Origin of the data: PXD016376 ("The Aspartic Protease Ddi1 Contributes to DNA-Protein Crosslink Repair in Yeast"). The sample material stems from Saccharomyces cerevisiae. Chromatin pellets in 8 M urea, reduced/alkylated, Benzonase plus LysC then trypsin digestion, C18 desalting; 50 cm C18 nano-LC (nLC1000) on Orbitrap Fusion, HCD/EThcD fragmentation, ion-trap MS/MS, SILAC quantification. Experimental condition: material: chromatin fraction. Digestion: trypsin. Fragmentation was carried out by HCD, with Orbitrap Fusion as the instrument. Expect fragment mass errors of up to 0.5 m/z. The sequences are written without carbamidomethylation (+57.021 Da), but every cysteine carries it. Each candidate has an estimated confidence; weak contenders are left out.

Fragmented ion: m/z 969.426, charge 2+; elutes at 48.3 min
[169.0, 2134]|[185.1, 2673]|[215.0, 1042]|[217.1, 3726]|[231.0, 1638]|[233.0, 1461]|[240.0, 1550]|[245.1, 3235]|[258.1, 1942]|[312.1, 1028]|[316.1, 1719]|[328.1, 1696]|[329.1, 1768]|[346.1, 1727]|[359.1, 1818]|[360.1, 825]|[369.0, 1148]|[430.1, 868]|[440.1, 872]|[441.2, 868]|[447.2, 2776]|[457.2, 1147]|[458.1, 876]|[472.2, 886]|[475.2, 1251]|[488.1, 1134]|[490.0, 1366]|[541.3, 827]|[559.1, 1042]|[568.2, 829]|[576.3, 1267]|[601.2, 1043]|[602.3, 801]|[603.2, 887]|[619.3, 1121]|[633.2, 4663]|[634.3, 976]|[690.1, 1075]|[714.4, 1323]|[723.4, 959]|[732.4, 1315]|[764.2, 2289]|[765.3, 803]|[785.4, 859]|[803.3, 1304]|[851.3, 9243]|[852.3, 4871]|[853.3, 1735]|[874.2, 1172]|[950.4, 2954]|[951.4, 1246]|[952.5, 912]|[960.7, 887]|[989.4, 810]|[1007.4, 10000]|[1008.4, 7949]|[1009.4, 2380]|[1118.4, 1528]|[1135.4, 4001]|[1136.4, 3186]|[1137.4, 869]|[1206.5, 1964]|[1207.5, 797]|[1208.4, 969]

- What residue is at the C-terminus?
  Arginine, i.e. R.

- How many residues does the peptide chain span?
  17 residues.

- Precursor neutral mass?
  Subtract 1.00728 from the m/z and multiply the result by 2: 1936.837 Da.

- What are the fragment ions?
  185.1 = y1+ +R(+10), 316.1 = y2+ +M, 447.2 = y3+ +M, 576.3 = y4+ +E, 633.2 = y5+ +G, 764.2 = y6+ +M, 851.3 = y7+ +S, 950.4 = y8+ +V, 1007.4 = y9+ +G, 1135.4 = y10+ +Q, 568.2 = y10++, 1206.5 = y11+ +A, 245.1 = b2+ +IM, 346.1 = b3+ +T, 475.2 = b4+ +E, 603.2 = b5+ +Q, 803.3 = b7+ +EA, 430.1 = y3-NH3+, 989.4 = y9-H2O+, 1118.4 = y10-NH3+, 328.1 = b3-H2O+, 457.2 = b4-H2O+, 217.1 = a2+, 732.4 = b6+ or y13++, 634.3 = y5+ isotope, 765.3 = y6+ isotope, 852.3 = y7+ isotope, 951.4 = y8+ isotope, 1008.4 = y9+ isotope, 1136.4 = y10+ isotope, 1207.5 = y11+ isotope

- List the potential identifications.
  IMTEQEAQGVSMGEMMR(+10), very high